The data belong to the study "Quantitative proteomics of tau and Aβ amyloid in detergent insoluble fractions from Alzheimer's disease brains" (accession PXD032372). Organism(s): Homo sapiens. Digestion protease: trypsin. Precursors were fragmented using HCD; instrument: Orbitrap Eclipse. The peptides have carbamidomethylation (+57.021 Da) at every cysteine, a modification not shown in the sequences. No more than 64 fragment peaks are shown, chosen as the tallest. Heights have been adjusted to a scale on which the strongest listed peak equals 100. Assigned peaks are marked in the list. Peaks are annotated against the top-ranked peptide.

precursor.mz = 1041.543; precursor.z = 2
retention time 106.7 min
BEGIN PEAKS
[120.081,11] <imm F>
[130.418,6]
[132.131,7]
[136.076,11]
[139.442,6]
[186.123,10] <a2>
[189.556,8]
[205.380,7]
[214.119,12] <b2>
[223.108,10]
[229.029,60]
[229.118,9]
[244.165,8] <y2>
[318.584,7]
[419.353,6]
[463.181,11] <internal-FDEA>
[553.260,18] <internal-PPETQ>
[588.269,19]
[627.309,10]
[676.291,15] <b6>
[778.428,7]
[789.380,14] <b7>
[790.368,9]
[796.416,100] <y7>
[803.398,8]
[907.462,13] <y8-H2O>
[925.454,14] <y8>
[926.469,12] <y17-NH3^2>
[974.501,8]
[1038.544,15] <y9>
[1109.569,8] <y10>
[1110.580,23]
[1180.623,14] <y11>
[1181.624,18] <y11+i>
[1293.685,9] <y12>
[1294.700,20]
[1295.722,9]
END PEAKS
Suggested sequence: NVFDEAILAALEPPETQPK 99%
Mods: none | Elemental formula: C94H148N22O31 | Explained intensity: 55% | Bond coverage: 9 of 18 | Observed mass: 2081.071 Da